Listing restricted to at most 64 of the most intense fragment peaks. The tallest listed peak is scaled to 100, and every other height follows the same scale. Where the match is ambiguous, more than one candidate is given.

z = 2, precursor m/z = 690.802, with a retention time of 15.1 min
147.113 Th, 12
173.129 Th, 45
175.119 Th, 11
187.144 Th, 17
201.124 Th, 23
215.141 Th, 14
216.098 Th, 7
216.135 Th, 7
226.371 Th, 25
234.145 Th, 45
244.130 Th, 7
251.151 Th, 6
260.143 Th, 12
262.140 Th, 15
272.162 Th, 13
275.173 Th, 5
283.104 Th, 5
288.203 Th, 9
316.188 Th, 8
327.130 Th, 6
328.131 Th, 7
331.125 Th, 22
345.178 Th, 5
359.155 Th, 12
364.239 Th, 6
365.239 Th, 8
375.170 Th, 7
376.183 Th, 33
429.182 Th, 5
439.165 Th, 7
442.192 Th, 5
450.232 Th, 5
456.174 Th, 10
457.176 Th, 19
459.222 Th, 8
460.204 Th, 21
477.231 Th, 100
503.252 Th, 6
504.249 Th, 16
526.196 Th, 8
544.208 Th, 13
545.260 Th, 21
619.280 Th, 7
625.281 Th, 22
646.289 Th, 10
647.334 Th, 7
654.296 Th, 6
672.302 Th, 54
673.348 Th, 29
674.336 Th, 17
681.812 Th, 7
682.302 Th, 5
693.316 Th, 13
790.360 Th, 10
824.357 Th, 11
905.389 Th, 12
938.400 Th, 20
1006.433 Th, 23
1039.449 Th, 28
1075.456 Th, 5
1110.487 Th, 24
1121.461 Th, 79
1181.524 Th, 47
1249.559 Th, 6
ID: MKDTDN[Deamidated]EEEIR
How sure: very likely, 90%
Mods: deamidation on N6; Elemental formula: C54H89N15O25S; Calculated mass: 1379.5875 Da; Explained intensity: 18%; Protein match: Calmodulin-like protein 3 (CALML3, P27482); Residues: 77-87; Precursor neutral mass: 1379.589 Da
Assignments: 1121.461 [y9] | 1006.433 [y8] | 625.281 [y10++] | 905.389 [y7] | 260.143 [b2] | 175.119 [y1] | 790.360 [y6] | 288.203 [y2] | 375.170 [b3] | 1249.559 [y10]

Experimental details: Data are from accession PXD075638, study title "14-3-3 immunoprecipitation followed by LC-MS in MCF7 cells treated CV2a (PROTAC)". The biological material was derived from Homo sapiens. Conditions of this sample: strain: MCF7; material: cells; extract: pan-14-3-3 immunoprecipitation. Protease used: trypsin. Recorded with HCD fragmentation (instrument: Orbitrap Exploris 480).